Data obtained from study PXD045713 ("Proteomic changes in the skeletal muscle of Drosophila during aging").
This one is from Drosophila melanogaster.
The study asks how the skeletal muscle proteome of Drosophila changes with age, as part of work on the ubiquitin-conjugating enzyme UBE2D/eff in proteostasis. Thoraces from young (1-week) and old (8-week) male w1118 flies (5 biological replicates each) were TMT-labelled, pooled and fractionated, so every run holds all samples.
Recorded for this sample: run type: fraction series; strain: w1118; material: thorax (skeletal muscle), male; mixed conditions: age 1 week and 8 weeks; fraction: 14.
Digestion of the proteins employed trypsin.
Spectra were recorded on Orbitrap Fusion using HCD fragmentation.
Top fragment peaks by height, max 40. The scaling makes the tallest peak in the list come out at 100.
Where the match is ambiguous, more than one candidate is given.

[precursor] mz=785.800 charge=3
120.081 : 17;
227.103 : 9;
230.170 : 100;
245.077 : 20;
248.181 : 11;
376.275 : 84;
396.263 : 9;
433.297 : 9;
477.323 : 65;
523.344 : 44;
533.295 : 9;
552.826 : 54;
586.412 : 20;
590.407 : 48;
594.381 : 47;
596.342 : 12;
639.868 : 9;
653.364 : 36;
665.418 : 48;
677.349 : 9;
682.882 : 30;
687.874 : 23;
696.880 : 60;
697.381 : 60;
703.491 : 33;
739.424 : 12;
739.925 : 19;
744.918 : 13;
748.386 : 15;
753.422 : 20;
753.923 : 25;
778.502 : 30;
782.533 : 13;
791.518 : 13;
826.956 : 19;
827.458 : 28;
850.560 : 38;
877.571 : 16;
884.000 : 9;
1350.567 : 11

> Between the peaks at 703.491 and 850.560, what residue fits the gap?
The distance between the peaks is 147.069, which fits the residue mass of phenylalanine (F), 147.068.

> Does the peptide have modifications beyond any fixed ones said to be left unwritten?
Yes, this peptide carries a TMT 6/10/11-plex tag on the N-terminus, a TMT 6/10/11-plex tag on K3 and a TMT 6/10/11-plex tag on K15.

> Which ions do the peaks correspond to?
imm(F)	120.081
cleaved tag	230.170
y1	376.275
b3^2	396.263
y2	477.323
b6^2	552.826
y3	590.407
b7^2	596.342
b8^2	653.364
b9-H2O^2	687.874
b9^2	696.880
b9^2 iso1	697.381
y4	703.491
b10^2	753.422
b10^2 iso1	753.923
b3	791.518
b11^2	826.956
b11^2 iso1	827.458
y5	850.560

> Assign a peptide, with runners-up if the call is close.
(+229.16)-GFK(+229.16)PTDSNSIFLITK(+229.16)
How sure: 0.99
Close rivals: none

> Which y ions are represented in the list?
y1, y2, y3, y4 and y5.

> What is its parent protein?
IP10809p (CG15531, Q4V4B1), residues 248 to 262 (shared; other genes: 1).